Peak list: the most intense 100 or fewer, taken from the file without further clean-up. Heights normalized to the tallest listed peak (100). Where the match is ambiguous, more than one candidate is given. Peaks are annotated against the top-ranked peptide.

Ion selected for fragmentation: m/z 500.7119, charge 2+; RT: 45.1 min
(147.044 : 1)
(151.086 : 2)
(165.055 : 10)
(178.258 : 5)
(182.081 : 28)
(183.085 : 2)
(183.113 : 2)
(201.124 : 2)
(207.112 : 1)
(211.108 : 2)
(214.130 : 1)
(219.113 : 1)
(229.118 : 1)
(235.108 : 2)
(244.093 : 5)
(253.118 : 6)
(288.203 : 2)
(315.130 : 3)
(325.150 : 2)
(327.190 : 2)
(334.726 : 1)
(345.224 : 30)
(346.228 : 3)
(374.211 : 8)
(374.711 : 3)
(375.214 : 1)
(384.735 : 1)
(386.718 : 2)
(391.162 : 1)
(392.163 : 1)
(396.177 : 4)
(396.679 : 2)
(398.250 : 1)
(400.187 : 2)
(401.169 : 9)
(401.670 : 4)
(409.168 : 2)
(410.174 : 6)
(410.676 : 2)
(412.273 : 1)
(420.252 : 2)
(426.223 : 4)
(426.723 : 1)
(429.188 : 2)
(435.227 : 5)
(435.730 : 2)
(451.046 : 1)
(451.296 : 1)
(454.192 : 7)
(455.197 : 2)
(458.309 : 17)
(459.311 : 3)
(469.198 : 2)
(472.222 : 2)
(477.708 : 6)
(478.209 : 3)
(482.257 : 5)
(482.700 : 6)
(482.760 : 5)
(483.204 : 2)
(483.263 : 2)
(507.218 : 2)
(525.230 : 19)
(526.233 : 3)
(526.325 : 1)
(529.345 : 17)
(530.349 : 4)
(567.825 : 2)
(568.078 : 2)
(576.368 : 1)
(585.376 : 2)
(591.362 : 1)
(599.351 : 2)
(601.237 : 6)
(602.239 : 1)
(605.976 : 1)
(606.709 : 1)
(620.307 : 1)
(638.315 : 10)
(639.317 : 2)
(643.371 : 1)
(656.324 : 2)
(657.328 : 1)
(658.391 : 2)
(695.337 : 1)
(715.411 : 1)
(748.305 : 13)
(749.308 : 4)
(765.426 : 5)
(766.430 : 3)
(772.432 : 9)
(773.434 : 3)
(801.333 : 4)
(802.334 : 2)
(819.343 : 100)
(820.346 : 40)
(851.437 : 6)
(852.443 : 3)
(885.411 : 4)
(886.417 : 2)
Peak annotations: 182.081 (y1); 253.118 (y2); 400.187 (y3); 429.188 (b4); 601.237 (b6); 748.305 (b7); 819.343 (b8); 410.174 (b8²⁺); 235.108 (y2-H2O); 801.333 (b8-H2O); 401.169 (b8-H2O²⁺); 219.113 (int FA); 391.162 (int GDFA); 183.085 (y1+i); 401.670 (b8-H2O²⁺+i); 410.676 (b8²⁺+i); 602.239 (b6+i); 749.308 (b7+i); 802.334 (b8-H2O+i); 820.346 (b8+i)
Proposed peptide: GSFHGDFAY - high
PTMs: none
Precursor mass error: +0.6 ppm
Intensity explained: 44%
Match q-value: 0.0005
Protein: Protein transport protein Sec16A (SEC16A, O15027)
Position in protein: 1397-1405
Species: Homo sapiens
Likely co-fragmented peptide: EVGGEALGRL, charge 2, m/z 500.77; its peaks: 229.118 (b2); 288.203 (y2); 345.224 (y3); 458.309 (y4); 529.345 (y5); 656.324 (b7); 658.391 (y6); 715.411 (y7); 772.432 (y8)

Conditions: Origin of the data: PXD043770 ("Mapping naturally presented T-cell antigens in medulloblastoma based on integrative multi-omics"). The sample derives from Homo sapiens. The workflow contained no protease digestion step. Acquired on Orbitrap Fusion Lumos with CID.